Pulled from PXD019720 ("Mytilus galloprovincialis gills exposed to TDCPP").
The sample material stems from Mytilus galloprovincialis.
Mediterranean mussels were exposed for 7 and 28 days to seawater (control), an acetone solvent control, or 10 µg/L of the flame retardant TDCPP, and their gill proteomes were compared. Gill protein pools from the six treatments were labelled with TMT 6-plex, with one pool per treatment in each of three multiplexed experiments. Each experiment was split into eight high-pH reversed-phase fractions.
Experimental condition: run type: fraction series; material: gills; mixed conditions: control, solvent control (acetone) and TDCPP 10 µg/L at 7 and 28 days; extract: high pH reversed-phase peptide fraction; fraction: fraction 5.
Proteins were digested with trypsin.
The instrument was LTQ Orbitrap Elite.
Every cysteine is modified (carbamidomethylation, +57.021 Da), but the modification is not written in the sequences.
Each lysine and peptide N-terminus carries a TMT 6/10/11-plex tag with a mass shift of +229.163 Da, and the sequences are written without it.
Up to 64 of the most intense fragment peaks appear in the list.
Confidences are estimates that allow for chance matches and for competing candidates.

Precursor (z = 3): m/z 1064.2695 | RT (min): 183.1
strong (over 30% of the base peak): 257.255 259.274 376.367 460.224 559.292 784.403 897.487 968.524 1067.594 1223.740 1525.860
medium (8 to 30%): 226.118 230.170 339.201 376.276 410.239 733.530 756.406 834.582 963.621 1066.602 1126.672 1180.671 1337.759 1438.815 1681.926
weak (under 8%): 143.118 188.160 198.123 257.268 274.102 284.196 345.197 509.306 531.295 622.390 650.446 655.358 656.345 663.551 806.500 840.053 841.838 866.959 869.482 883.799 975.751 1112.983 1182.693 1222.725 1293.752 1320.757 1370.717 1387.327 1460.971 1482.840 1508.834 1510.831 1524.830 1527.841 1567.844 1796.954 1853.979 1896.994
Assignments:
int PQ-CO 198.12
int PQ 226.12
cleaved tag 230.17
int TDG 274.10
int IAV 284.20
int PQI 339.20
b1 345.20
y1 376.28
int PQIA 410.24
b2 460.22
int PQIAV 509.31
a3 531.30
b3 559.29
int PQIAVI 622.39
b4 656.35
y2 733.53
a5 756.41
b5 784.40
y3 834.58
b6 897.49
y4 963.62
b7 968.52
b8 1067.59
y5 1126.67
b9 1180.67
y6 1223.74
b10 1293.75
y7-NH3 1320.76
y8 1438.82
y9-NH3 1508.83
y9 1525.86
Peptide candidates:
1. DDVPQIAVIITDGVSTNPYETKK: 0.99
Mods: only the fixed ones
Formula: C134[13C]12H239N30[15N]3O45
Theoretical neutral mass: 3189.7741 Da
Mass error: +3.9 ppm
Share of listed intensity explained: 72%
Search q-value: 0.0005
Observed mass: 3189.787 Da